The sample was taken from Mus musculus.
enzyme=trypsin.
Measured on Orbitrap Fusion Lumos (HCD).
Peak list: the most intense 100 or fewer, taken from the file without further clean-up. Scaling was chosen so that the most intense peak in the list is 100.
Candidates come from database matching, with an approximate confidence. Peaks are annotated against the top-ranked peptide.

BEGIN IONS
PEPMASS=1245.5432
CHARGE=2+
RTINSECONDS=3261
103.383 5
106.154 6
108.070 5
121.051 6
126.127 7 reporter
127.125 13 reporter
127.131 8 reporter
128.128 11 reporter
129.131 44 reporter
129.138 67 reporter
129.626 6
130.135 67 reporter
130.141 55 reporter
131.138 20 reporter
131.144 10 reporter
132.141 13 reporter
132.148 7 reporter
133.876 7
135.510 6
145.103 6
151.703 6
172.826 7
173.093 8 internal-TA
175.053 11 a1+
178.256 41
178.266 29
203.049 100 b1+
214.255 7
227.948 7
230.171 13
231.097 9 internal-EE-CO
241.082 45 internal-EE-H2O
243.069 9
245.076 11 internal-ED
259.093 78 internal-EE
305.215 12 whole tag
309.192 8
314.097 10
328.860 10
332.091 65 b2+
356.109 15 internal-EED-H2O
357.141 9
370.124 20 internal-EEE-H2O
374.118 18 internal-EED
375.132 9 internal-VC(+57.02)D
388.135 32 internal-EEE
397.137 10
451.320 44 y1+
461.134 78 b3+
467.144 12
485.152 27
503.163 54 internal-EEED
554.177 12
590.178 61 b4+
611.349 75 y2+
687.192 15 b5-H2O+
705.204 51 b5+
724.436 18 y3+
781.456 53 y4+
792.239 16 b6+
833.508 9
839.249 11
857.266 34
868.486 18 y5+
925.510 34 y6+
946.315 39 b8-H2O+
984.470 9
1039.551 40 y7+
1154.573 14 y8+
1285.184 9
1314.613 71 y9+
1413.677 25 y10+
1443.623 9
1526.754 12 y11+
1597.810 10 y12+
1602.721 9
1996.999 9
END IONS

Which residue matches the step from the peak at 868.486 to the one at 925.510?
The two peaks differ by 57.024; this matches glycine (G), residue mass 57.021.

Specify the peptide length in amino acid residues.
19 amino acid residues.

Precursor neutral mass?
It is 2489.072 Da, since (m/z − 1.00728) × 2 gives that value.

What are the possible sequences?
* (+42.01)-C(+57.02)EEEDSTALVC(+57.02)DNGSGLC(+57.02)K(+304.21) 0.99

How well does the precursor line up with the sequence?
Calculated m/z 1245.5413 implies an error of +1.5 ppm.

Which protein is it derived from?
Actin, aortic smooth muscle (Acta2, P62737), residues 2 to 20.

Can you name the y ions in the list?
y1, y2, y3, y4, y5, y6, y7, y8, y9, y10, y11 and y12.

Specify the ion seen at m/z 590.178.
Ion: b4+. m/z: 590.178. Corresponds to the first 4 residues (CEEE), charge 1+.